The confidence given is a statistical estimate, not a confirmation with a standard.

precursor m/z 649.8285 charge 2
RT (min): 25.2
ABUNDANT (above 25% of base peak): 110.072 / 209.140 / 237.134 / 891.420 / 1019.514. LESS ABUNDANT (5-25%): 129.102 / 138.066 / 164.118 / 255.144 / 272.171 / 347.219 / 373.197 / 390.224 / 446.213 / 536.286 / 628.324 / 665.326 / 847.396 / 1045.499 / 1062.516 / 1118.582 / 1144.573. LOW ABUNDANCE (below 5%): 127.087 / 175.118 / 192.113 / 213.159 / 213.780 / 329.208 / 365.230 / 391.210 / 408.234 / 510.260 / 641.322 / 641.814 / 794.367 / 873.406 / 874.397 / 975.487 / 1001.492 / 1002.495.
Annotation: imm(H) at 110.07 | y1 at 175.12 | y2-NH3 at 255.14 | y2 at 272.17 | b3-H2O at 390.22 | b3-NH3 at 391.21 | b3 at 408.23 | y7++ at 446.21 | y8++ at 510.26 | y4 at 536.29 | y5 at 665.33 | y6 at 794.37 | y7-H2O at 873.41 | y7-NH3 at 874.40 | y7 at 891.42 | y8-NH3 at 1002.50 | y8 at 1019.51 | y9 at 1118.58
Leading candidate: [Carbamyl]-HVKPEEYTPR - likely or HVK[Carbamyl]PEEYTPR - long shot
Too few site-determining ions to place the modification firmly.

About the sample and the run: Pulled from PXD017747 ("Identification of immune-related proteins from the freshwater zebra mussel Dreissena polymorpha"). This one is from Dreissena polymorpha. Enzyme used for proteolysis: trypsin. These spectra were measured on Q Exactive HF.